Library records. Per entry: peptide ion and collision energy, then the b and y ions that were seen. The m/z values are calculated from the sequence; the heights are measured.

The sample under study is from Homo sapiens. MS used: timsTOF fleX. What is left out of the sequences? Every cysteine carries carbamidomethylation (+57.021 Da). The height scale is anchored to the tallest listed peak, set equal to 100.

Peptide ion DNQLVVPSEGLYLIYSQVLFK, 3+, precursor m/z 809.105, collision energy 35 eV
230.077 ... 75 "b(2)", 358.136 ... 60 "b(3)", 407.265 ... 19 "y(3)", 471.220 ... 65 "b(4)"
499.289 ... 39 "y(8)^2+", 506.334 ... 54 "y(4)", 555.832 ... 67 "y(9)^2+", 570.288 ... 100 "b(5)"
634.392 ... 64 "y(5)", 669.357 ... 48 "b(6)", 721.424 ... 49 "y(6)", 722.416 ... 43 "y(12)^2+"
766.409 ... 55 "b(7)", 786.937 ... 55 "y(13)^2+", 853.441 ... 17 "b(8)", 878.980 ... 100 "y(15)^2+"
884.488 ... 89 "y(7)", 928.514 ... 74 "y(16)^2+", 978.048 ... 49 "y(17)^2+", 997.572 ... 49 "y(8)"
1039.505 ... 51 "b(10)", 1110.656 ... 47 "y(9)", 1152.589 ... 39 "b(11)"

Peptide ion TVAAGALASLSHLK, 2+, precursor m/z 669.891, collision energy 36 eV
272.160 ... 76 "b(3)", 343.198 ... 53 "b(4)", 397.256 ... 26 "y(3)", 471.256 ... 40 "b(6)"
484.288 ... 27 "y(4)", 584.340 ... 36 "b(7)", 597.372 ... 53 "y(5)", 655.377 ... 56 "b(8)"
684.404 ... 91 "y(6)", 742.409 ... 35 "b(9)", 755.441 ... 93 "y(7)", 868.525 ... 100 "y(8)"
939.562 ... 35 "y(9)", 996.584 ... 59 "y(10)", 1067.621 ... 41 "y(11)", 1079.584 ... 74 "b(12)"
1138.658 ... 85 "y(12)"

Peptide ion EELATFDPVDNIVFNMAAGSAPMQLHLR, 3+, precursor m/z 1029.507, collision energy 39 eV
372.177 ... 62 "b(3)", 443.214 ... 66 "b(4)", 544.261 ... 54 "b(5)", 691.330 ... 54 "b(6)"
806.357 ... 42 "b(7)", 894.498 ... 91 "y(7)", 965.535 ... 13 "y(8)", 985.509 ... 100 "y(18)^2+"
1043.022 ... 80 "y(19)^2+", 1141.083 ... 46 "y(21)^2+", 1198.596 ... 83 "y(22)^2+", 1272.130 ... 73 "y(23)^2+"
1322.654 ... 58 "y(24)^2+", 1344.632 ... 13 "b(12)", 1358.173 ... 92 "y(25)^2+"

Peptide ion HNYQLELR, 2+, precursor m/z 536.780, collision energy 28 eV
288.203 ... 73 "y(2)", 415.172 ... 34 "b(3)", 530.330 ... 40 "y(4)", 543.231 ... 56 "b(4)"
658.388 ... 39 "y(5)", 785.358 ... 48 "b(6)", 821.452 ... 100 "y(6)", 935.495 ... 90 "y(7)"

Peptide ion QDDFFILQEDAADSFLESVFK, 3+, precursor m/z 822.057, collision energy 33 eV
480.282 ... 57 "y(4)", 609.324 ... 57 "y(5)", 653.257 ... 100 "b(5)", 722.408 ... 30 "y(6)"
766.341 ... 74 "b(6)", 793.373 ... 74 "y(14)^2+", 869.477 ... 47 "y(7)", 879.425 ... 96 "b(7)"
906.457 ... 70 "y(16)^2+", 956.509 ... 41 "y(8)", 1007.483 ... 72 "b(8)", 1053.525 ... 95 "y(18)^2+"
1071.536 ... 53 "y(9)", 1142.573 ... 48 "y(10)", 1213.610 ... 41 "y(11)"

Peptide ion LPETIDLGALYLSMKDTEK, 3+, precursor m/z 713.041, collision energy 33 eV
377.203 ... 45 "y(3)", 554.318 ... 70 "b(5)", 557.776 ... 65 "y(9)^2+", 734.889 ... 72 "y(13)^2+"
751.365 ... 23 "y(6)", 792.403 ... 68 "y(14)^2+", 838.398 ... 31 "y(7)", 899.469 ... 58 "y(16)^2+"
910.488 ... 34 "b(9)", 951.482 ... 100 "y(8)", 963.990 ... 62 "y(17)^2+", 1114.545 ... 24 "y(9)"
1186.635 ... 17 "b(11)"

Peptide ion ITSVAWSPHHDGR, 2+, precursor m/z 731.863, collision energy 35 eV
347.167 ... 62 "y(3)", 401.239 ... 75 "b(4)", 472.277 ... 83 "b(5)", 484.226 ... 35 "y(4)"
621.285 ... 63 "y(5)", 658.356 ... 81 "b(6)", 718.338 ... 86 "y(6)", 745.388 ... 43 "b(7)"
805.370 ... 75 "y(7)", 979.500 ... 33 "b(9)", 991.449 ... 12 "y(8)", 1062.486 ... 100 "y(9)"
1161.555 ... 28 "y(10)", 1231.585 ... 63 "b(11)", 1248.587 ... 40 "y(11)"

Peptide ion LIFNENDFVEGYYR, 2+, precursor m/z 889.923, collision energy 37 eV
338.182 ... 59 "y(2)", 558.267 ... 87 "y(4)", 617.329 ... 81 "b(5)", 687.310 ... 100 "y(5)"
731.372 ... 62 "b(6)", 786.378 ... 54 "y(6)", 846.399 ... 47 "b(7)", 933.446 ... 69 "y(7)"
993.468 ... 80 "b(8)", 1048.473 ... 54 "y(8)", 1092.536 ... 38 "b(9)", 1162.516 ... 55 "y(9)"
1221.579 ... 40 "b(10)", 1291.559 ... 46 "y(10)", 1405.602 ... 27 "y(11)", 1552.670 ... 24 "y(12)"